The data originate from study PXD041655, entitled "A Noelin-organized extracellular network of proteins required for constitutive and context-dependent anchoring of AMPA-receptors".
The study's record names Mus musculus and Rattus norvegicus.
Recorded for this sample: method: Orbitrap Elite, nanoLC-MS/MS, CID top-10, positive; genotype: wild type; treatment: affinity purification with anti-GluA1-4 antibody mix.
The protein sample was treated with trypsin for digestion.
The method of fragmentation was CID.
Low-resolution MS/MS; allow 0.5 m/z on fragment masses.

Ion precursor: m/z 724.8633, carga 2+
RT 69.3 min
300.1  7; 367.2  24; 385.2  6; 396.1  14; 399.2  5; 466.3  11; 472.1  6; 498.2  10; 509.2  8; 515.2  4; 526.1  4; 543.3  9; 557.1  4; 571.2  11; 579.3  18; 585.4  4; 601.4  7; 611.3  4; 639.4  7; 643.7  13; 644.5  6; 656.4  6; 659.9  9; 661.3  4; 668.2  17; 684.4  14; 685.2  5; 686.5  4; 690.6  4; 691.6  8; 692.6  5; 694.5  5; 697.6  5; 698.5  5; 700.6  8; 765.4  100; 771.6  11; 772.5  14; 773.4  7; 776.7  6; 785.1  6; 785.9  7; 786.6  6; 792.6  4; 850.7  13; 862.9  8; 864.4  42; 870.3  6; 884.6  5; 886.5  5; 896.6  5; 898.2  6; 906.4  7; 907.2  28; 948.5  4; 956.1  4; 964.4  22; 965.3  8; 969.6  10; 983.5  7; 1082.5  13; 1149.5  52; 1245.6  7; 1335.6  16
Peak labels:
* 367.2 = y3
* 466.3 = y4
* 579.3 = y5
* 765.4 = y7
* 864.4 = y8
* 498.2 = y9^2+
* 1149.5 = y11
* 1335.6 = y12
* 668.2 = y12^2+
* 300.1 = b2
* 585.4 = b5
* 684.4 = b6
* 870.3 = b8
* 983.5 = b9
* 1082.5 = b10
* 1245.6 = b11
* 656.4 = a6
* 685.2 = b6 isotope
Putative peptide: IWN[Ammonia-loss]GMVGELVYGK (70%); else anything else (30%)